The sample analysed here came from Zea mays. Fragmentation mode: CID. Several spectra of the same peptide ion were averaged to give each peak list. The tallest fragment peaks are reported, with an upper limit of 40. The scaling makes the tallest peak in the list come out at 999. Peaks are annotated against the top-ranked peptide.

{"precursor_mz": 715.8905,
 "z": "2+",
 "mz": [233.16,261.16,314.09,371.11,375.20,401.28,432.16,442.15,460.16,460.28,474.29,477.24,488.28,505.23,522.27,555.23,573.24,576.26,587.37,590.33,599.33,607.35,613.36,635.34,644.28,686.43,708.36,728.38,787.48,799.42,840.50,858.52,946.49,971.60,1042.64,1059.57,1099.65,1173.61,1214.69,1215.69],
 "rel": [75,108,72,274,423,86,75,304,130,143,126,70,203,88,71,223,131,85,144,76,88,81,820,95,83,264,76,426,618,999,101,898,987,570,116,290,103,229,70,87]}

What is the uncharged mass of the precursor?
It is 1429.766 Da, since (m/z − 1.00728) × 2 gives that value.

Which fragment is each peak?
y4 at 474.29, y5 at 587.37, y6 at 686.43, y7 at 787.48, y8 at 858.52, y9 at 971.60, y10 at 1042.64, y11 at 1099.65, y12 at 1214.69, b5 at 460.16, b6 at 573.24, b7 at 644.28, y8-18 at 840.50, y12-17^2 at 599.33, b3-18 at 314.09, b4-18 at 371.11, b5-18 at 442.15, b6-18 at 555.23, a5 at 432.16, y12 iso1 at 1215.69

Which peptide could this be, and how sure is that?
ESDGALATVLDVLK
Probability correct: 99%

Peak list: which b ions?
b5, b6 and b7.

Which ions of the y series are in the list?
y4, y5, y6, y7, y8, y9, y10, y11 and y12.